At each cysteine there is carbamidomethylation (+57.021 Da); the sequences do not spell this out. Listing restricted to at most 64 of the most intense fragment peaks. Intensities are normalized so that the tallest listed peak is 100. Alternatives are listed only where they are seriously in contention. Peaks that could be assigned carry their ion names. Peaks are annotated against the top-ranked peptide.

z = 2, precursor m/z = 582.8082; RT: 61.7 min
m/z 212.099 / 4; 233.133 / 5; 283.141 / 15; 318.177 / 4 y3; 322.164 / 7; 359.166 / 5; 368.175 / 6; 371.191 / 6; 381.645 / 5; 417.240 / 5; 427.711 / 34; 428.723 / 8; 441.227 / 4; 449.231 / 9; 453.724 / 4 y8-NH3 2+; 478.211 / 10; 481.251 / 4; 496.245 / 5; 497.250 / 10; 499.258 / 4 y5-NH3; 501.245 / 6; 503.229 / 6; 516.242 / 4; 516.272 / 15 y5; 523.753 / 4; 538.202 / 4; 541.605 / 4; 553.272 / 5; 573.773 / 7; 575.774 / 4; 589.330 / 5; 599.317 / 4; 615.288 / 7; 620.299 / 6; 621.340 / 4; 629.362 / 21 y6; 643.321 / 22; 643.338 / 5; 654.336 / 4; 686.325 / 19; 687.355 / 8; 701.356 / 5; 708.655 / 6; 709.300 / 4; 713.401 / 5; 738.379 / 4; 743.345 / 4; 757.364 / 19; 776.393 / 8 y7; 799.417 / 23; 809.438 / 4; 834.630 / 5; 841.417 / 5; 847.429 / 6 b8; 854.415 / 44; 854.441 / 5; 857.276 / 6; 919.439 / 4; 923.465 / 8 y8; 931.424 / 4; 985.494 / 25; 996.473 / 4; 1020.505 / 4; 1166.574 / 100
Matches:
1. AGIFM[Oxidation]LPTGNK (0.90)
Elemental formula: C52H85N13O15S
Calculated monoisotopic mass: 1163.6009 Da
Precursor error: +0.8 ppm
Bonds covered: 5 of 10
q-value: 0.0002
Species: Flavobacterium johnsoniae
Observed mass: 1163.602 Da
Residues the ladder does not order: A1-I3, P7-T8, G9-K11

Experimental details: Sample origin: Flavobacterium johnsoniae. The sample: medium: CYE medium. Proteins were proteolysed with trypsin. Spectra were acquired on timsTOF Pro.